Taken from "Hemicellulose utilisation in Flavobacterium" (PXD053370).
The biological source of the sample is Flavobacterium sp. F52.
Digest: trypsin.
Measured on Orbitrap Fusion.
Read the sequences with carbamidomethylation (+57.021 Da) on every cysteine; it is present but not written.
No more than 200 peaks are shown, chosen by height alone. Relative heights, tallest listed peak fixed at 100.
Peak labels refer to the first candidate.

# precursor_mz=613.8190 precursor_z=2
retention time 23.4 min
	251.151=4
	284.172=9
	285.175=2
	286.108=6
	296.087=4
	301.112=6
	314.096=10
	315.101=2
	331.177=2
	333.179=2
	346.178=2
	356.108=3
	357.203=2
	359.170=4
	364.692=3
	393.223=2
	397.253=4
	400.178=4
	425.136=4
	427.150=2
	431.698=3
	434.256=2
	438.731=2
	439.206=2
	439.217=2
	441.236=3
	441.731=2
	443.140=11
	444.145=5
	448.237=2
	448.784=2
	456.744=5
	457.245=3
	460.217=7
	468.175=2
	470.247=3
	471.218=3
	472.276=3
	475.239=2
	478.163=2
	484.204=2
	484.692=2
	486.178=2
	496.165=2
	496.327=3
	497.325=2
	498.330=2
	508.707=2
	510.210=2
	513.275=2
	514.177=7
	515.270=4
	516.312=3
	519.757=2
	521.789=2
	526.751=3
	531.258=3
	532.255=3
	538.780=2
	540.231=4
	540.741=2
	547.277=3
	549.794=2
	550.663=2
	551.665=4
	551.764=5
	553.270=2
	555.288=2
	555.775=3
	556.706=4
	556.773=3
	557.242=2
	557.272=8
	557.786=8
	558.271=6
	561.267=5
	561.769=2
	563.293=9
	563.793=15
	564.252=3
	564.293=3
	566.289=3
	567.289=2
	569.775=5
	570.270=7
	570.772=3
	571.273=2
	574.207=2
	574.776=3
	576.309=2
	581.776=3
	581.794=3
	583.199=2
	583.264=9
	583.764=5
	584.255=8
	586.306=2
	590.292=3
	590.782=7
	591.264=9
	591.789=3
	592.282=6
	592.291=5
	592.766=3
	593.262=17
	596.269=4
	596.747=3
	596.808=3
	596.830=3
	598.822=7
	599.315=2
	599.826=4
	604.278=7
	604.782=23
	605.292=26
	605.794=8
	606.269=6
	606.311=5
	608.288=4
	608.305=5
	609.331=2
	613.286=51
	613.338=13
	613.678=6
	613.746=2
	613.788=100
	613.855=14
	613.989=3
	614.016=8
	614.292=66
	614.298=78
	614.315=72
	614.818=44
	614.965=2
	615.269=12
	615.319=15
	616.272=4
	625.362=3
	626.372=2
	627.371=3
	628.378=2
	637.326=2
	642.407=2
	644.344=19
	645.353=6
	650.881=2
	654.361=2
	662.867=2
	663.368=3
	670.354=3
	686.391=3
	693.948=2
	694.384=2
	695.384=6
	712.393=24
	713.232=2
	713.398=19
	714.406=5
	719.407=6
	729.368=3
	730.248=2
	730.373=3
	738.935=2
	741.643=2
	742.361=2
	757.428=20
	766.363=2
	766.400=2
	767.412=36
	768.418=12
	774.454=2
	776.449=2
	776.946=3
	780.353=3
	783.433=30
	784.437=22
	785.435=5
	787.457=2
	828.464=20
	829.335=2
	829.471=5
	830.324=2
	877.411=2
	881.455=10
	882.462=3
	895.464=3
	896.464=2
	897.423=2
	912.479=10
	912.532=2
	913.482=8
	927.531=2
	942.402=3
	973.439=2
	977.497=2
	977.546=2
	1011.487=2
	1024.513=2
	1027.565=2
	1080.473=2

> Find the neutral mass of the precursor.
With 1.00728 as the proton mass, (m/z − 1.00728) × 2 = 1225.623 Da.

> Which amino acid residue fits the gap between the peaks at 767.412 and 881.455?
The match is asparagine (N): gap 114.043, residue mass 114.043.

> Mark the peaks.
y4+ = 470.247, y7+ +PLS = 767.412, y8+ +N = 881.455, y8++ = 441.236, y10++ +PF = 563.293, b3+ +TPF = 346.178, b4+ +N = 460.217, b5+ +P = 557.272, b6+ +L = 670.354, y9-NH3+ = 1011.487, y7+ 13C = 768.418, y8+ 13C = 882.462

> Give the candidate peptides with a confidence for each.
TPFNPLSSAHR
Certainty: 90%
Other possibilities: none found

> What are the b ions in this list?
b3, b4, b5 and b6.

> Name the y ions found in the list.
y4, y7, y8 and y10.

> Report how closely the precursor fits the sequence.
The expected m/z is 613.8175, making the error +2.5 ppm.

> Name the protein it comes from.
Alpha-1,2-mannosidase (NU08_4193, A0A444VTN8, Flavobacterium anhuiense), residues 527 to 537 (other genes whose proteins hold it: 2).